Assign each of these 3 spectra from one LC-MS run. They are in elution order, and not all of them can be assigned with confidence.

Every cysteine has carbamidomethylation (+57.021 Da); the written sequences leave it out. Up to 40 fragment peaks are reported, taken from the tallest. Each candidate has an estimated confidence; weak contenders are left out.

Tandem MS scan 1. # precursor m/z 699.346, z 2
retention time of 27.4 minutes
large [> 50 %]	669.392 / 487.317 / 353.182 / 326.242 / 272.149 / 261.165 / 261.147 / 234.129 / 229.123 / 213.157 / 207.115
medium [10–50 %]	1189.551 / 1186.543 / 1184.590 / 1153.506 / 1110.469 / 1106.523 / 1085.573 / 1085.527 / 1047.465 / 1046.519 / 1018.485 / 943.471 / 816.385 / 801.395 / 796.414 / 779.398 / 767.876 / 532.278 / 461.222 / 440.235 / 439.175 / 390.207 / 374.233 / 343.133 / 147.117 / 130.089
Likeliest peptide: none found
Precursor neutral mass: 1396.677 Da

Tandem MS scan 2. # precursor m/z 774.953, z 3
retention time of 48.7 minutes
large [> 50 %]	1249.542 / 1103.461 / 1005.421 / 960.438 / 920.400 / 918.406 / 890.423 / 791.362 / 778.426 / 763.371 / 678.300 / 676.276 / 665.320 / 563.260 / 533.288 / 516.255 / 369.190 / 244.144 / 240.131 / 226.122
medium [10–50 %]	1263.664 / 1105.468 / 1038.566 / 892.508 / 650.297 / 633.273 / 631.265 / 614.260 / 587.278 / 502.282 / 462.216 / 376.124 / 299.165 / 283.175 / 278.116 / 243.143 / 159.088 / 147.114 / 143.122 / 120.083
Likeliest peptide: unidentified
Precursor neutral mass: 2321.837 Da

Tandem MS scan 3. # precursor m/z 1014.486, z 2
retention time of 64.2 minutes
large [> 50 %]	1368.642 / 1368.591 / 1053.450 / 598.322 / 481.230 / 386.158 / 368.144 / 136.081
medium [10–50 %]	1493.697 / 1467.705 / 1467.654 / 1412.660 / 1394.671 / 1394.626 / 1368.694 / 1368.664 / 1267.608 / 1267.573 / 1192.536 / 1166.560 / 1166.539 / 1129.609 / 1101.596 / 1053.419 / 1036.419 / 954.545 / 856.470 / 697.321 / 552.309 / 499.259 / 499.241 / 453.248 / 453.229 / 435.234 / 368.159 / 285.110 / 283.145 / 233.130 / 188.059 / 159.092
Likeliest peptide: none found
Precursor neutral mass: 2026.957 Da

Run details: This sample is of Mus musculus origin. The peptides come from proteins digested with trypsin. Instrument | TripleTOF 5600.